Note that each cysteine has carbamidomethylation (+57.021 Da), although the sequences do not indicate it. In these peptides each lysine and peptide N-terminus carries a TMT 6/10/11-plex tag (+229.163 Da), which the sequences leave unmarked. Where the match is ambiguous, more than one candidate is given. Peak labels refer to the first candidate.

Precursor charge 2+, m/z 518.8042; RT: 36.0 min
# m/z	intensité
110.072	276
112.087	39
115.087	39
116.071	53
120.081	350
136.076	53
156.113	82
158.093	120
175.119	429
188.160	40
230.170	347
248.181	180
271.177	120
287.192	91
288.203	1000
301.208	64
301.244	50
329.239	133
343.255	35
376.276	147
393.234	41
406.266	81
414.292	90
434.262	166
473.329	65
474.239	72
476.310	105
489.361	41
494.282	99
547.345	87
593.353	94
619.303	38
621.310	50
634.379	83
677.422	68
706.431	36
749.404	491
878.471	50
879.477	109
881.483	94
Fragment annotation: {"112.087": "immonium R-NH3", "120.081": "immonium F", "158.093": "y1-NH3", "175.119": "y1", "230.170": "tag ion", "271.177": "y2-NH3", "287.192": "b1", "288.203": "y2", "406.266": "a2", "434.262": "b2", "547.345": "b3", "634.379": "b4", "749.404": "b5"}
ID: GFLSDLR, probability 98%
Mods: only the fixed ones
Precursor error: +2.2 ppm
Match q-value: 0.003
Organism: Homo sapiens

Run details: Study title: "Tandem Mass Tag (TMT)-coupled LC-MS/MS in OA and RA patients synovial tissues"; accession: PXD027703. The sample is from Homo sapiens. The sample: run type: fraction series; material: synovial tissue; mixed groups: rheumatoid arthritis pools and osteoarthritis pools; extract: high pH reversed-phase peptide fraction. Digestion protease: trypsin. MS instrument: Q Exactive | fragmentation: HCD.